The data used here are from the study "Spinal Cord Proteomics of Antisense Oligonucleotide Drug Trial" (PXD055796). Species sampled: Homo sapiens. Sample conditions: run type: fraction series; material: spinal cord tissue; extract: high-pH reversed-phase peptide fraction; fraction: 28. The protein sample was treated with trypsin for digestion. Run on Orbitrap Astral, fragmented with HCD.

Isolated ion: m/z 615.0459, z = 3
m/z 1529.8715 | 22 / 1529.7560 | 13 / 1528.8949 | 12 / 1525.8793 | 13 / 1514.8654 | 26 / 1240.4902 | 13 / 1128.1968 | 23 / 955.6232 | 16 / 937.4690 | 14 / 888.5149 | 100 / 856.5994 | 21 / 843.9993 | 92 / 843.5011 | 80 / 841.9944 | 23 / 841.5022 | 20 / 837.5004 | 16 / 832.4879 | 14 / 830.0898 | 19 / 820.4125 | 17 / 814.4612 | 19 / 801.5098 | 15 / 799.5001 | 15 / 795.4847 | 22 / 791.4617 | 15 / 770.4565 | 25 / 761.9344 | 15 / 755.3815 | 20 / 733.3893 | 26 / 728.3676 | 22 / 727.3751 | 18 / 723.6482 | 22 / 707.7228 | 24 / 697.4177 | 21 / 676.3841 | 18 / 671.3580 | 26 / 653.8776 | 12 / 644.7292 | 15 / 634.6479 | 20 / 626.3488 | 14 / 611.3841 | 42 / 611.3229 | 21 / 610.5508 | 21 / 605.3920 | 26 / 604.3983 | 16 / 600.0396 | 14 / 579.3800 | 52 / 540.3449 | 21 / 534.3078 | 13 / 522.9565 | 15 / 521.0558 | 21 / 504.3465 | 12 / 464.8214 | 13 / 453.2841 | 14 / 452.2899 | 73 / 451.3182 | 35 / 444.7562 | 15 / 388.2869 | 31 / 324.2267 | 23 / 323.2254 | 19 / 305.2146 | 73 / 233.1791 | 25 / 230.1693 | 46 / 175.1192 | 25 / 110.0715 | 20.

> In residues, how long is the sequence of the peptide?
8 residues.

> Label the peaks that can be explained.
451.32 is y(1)+, 579.38 is y(2)+, 791.46 is y(4)+, 888.51 is y(5)+, 444.76 is y(5)++, 452.29 is b(1)+, 955.62 is b(3)+, 305.21 is tag ion

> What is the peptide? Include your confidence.
(tmtpro)-FAK(tmtpro)PPDQK(tmtpro) (prob. 98%)

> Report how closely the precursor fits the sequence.
The error is -1.4 ppm relative to the theoretical m/z of 615.0468.

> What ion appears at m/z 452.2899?
The signal at m/z 452.2899 is annotated b(1)+: the first residue (F), charge 1+.

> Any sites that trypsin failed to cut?
No, none.

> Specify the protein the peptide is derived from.
Heterogeneous nuclear ribonucleoprotein Q (SYNCRIP, O60506), residues 405 to 412.